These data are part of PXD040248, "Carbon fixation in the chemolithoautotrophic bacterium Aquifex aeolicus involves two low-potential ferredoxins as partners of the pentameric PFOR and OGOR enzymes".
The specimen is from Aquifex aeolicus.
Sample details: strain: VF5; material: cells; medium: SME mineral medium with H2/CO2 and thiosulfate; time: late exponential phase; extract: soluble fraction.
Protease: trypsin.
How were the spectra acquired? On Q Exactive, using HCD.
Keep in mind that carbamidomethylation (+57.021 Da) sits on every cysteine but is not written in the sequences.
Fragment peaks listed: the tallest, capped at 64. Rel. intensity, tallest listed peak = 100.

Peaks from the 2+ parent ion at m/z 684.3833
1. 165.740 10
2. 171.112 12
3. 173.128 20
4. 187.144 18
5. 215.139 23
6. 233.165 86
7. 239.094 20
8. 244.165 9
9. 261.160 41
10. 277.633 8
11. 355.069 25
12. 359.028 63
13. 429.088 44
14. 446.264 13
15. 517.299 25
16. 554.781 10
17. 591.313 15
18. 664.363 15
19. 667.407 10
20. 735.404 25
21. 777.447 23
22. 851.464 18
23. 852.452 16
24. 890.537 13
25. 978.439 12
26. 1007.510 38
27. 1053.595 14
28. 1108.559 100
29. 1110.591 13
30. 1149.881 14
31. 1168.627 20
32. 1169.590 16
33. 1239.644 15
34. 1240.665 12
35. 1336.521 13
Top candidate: KADYIFIQELK, very high
Molecular formula: C65H102N14O18; Calculated monoisotopic mass: 1366.7497 Da; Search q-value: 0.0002; Observed mass: 1366.752 Da; Order taken from the database: F6-I7, Q8-E9, L10-K11
Annotation:
y4 517.299
b9^2 554.781
b5 591.313
y6 777.447
b7 851.464
y7 890.537
y8 1053.595
b9 1108.559
y9 1168.627
y10 1239.644